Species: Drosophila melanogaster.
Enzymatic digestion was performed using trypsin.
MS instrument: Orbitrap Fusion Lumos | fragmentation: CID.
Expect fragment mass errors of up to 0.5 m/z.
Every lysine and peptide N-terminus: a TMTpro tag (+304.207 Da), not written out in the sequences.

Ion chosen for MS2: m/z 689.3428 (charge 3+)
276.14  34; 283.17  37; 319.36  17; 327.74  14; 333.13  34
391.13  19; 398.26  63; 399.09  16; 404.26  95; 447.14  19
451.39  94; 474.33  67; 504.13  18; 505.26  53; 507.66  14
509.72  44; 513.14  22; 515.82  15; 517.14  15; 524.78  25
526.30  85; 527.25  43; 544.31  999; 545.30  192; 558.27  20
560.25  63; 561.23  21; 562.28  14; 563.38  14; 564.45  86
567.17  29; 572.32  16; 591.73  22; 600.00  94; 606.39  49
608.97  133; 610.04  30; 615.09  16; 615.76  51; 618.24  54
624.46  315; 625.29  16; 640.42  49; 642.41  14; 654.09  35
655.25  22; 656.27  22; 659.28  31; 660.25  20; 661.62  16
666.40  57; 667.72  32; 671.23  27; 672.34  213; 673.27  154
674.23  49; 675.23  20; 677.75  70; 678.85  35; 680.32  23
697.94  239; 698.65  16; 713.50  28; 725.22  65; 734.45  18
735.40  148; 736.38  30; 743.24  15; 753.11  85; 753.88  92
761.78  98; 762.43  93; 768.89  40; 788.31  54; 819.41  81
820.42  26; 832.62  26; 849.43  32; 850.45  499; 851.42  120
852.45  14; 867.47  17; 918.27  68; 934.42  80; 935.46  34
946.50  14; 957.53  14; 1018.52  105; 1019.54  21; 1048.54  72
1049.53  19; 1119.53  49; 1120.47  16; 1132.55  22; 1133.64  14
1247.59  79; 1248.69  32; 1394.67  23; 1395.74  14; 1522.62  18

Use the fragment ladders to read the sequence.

In neutral form, the 3+ precursor at m/z 689.3428 has a mass of 2065.007 Da.

In the y series, reading runs from the C-terminus and begins at water plus a proton (19.018):
y ion 333.13: +314.11 = a gap consistent with Q + W
y ion 544.31: +211.18 = a gap consistent with N + P
y ion 672.34: +128.03 = Q
y ion 819.41: +147.07 = F
y ion 934.42: +115.01 = D
y ion 1048.54: +114.12 = N
y ion 1119.53: +70.99 = A
The whole peptide (MH+) lies 946.48 above the last y ion, matching an open gap

b series, read from the N-terminus, starting from a proton (1.007):
b1 404.26: +403.25 = V with the terminal +304.21
b2 505.26: +101.00 = T
b3 606.39: +101.13 = T
b4 735.40: +129.01 = E
b5 850.45: +115.05 = D
b7 1018.52: +168.07 = a gap consistent with A + P
b8 1132.55: +114.03 = N
b9 1247.59: +115.04 = D
b10 1394.67: +147.08 = F

The complement of y 1119.53 lies 97.04 from b 850.45: P

The steps fix VTTEDPANDFQ<gap 211.18><gap 314.11>, where a mass stands for residues that they leave open.

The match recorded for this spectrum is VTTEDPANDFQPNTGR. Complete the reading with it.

PN weighs 211.096, for the gap of 211.18.
TGR weighs 314.170, for the gap of 314.11.
Its calculated mass is 2065.004 Da, and the precursor gives 2065.007.

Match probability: 99%
Assignments: 333.13 (y3), 404.26 (b1), 505.26 (b2), 524.78 (y9(2+)), 526.30 (y5-18), 544.31 (y5), 545.30 (y5 13C), 560.25 (y10(2+)), 600.00 (y11-18(2+)), 606.39 (b3), 608.97 (y11(2+)), 624.46 (b9(2+)), 666.40 (y12(2+)), 672.34 (y6), 697.94 (b10(2+)), 735.40 (b4), 736.38 (b4 13C), 753.11 (b11-18(2+)), 761.78 (b11(2+)), 819.41 (y7), 820.42 (y7 13C), 850.45 (b5), 851.42 (b5 13C), 934.42 (y8), 935.46 (y8 13C), 1018.52 (b7), 1019.54 (b7 13C), 1048.54 (y9), 1049.53 (y9 13C), 1119.53 (y10), 1120.47 (y10 13C), 1132.55 (b8), 1133.64 (b8 13C), 1247.59 (b9), 1248.69 (b9 13C), 1394.67 (b10), 1395.74 (b10 13C)